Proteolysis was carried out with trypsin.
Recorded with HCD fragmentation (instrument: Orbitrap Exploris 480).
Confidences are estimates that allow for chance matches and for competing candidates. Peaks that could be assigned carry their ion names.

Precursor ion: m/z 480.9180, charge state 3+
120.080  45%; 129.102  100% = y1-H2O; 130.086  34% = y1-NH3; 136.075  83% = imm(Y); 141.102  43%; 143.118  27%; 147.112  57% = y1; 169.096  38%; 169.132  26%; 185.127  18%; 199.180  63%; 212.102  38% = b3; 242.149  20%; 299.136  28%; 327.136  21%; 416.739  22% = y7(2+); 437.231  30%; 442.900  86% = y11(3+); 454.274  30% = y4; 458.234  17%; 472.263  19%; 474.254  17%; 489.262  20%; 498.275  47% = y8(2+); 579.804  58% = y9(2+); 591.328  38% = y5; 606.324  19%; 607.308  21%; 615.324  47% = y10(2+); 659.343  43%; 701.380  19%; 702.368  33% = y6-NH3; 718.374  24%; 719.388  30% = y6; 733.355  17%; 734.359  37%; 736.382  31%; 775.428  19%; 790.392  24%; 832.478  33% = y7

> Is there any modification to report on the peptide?
None.

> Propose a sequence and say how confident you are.
GGPAYYIQHGLHK [99%]